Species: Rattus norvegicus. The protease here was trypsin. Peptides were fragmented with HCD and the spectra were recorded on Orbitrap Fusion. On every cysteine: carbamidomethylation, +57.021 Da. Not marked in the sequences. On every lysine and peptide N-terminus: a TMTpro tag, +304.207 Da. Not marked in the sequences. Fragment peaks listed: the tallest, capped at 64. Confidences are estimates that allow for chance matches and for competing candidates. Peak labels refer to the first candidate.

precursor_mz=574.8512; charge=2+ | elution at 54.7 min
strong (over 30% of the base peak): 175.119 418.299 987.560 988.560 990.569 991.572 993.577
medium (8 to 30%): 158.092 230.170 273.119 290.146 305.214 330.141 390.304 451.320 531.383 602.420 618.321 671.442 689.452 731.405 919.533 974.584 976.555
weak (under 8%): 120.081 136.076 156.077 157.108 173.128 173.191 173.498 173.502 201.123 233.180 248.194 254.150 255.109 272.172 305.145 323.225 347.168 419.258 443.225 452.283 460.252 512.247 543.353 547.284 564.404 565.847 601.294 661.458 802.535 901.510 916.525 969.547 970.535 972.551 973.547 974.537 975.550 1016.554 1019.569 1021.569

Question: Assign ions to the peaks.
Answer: 175.119 = y_1 | 290.146 = y_2 | 347.168 = y_3 | 460.252 = y_4 | 547.284 = y_5 | 618.321 = y_6 | 731.405 = y_7 | 418.299 = b_1 | 531.383 = b_2 | 602.420 = b_3 | 689.452 = b_4 | 802.535 = b_5 | 974.584 = b_7 | 157.108 = y_1-18 | 158.092 = y_1-17 | 273.119 = y_2-17 | 330.141 = y_3-17 | 443.225 = y_4-17 | 601.294 = y_6-17 | 671.442 = b_4-18 | 390.304 = a_1 | 661.458 = a_4 | 565.847 = parent-18^2 | 173.128 = internal-SL-28 | 201.123 = internal-SL | 305.214 = whole tag

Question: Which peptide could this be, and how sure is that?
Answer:
* ILASLGDR (99%)

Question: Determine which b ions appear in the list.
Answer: b1, b2, b3, b4, b5 and b7.

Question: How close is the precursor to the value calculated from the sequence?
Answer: m/z calculated: 574.8516. Resulting error: -0.6 ppm.

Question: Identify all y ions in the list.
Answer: y1, y2, y3, y4, y5, y6 and y7.

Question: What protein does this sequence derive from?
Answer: Ankyrin repeat and sterile alpha motif domain-containing protein 1B (Anks1b, P0C6S7), residues 939 to 946; it is shared, with other genes numbering 1.